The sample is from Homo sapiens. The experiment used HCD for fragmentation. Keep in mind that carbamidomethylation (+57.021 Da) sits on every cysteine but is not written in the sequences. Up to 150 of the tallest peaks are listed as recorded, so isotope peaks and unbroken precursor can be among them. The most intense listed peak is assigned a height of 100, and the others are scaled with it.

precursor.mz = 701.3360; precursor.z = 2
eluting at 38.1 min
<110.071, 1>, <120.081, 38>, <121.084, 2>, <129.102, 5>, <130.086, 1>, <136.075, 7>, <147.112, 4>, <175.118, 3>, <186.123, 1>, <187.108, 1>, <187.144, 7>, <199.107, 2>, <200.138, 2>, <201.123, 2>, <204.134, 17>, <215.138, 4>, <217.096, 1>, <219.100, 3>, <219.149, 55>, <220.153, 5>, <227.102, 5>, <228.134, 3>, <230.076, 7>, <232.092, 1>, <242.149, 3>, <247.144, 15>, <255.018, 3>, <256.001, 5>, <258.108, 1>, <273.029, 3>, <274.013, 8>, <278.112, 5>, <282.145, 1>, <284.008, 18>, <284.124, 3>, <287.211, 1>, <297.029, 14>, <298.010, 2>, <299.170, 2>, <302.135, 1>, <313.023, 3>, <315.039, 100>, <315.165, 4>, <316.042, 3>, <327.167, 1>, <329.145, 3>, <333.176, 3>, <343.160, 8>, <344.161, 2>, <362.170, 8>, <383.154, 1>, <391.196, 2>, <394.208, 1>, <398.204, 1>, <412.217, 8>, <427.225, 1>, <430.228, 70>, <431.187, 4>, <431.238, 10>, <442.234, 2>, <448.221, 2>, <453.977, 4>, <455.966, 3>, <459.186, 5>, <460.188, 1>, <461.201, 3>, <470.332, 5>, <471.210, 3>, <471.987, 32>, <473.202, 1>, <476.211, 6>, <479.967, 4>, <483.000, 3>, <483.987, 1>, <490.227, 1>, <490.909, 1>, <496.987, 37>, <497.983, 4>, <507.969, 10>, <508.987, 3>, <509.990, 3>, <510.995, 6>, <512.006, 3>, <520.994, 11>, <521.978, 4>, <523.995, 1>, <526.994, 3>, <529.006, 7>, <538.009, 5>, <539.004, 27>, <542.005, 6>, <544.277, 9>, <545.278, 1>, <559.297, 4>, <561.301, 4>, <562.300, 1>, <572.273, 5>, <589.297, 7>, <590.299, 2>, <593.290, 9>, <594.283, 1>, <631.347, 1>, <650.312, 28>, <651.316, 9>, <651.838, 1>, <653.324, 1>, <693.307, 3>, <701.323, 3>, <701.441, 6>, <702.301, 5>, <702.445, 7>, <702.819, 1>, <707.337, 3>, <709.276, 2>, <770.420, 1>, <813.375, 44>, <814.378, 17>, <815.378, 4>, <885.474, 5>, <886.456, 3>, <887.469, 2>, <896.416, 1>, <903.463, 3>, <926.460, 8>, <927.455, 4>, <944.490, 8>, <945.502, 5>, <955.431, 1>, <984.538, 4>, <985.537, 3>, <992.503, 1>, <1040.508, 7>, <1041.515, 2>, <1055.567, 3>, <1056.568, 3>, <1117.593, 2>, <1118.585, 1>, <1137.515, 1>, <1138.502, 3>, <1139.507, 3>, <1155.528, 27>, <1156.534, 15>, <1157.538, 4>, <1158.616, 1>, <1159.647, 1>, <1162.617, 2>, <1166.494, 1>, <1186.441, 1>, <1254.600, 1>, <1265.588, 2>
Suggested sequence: FVDNLYGYPEGK 0.99
Modifications: none
Elemental formula: C66H92N14O20
Calculated mass: 1400.6612 Da
Error: -2.7 ppm
Matched intensity: 49%
Cleavages seen: 11 of 11
Residues the ladder does not order: none
Matched peaks:
- 147.112: y1
- 204.134: y2
- 333.176: y3
- 430.228: y4
- 593.290: y5
- 650.312: y6
- 813.375: y7
- 926.460: y8
- 1040.508: y9
- 1155.528: y10
- 1254.600: y11
- 247.144: b2
- 362.170: b3
- 476.211: b4
- 589.297: b5
- 129.102: y1-H2O
- 130.086: y1-NH3
- 186.123: y2-H2O
- 187.108: y2-NH3
- 315.165: y3-H2O
- 412.217: y4-H2O
- 1137.515: y10-H2O
- 1138.502: y10-NH3
- 459.186: b4-NH3
- 572.273: b5-NH3
- 219.149: a2
- 448.221: a4
- 561.301: a5
- 199.107: int(PE-CO)
- 200.138: int(NL-CO)
- 227.102: int(PE)
- 228.134: int(NL)
- 230.076: int(DN)
- 284.124: int(PEG)
- 329.145: int(VDN)
- 343.160: int(DNL)
- 391.196: int(NLY)
- 120.081: Imm-F
- 136.075: Imm-Y
- 121.084: Imm-F M+1
- 220.153: a2 M+1
- 344.161: int(DNL) M+1
- 460.188: b4-NH3 M+1
- 562.300: a5 M+1
- 590.299: b5 M+1
- 651.316: y6 M+1
- 814.378: y7 M+1
- 815.378: y7 M+2
- 927.455: y8 M+1
- 1041.515: y9 M+1
- 1139.507: y10-NH3 M+1
- 1156.534: y10 M+1
- 1157.538: y10 M+2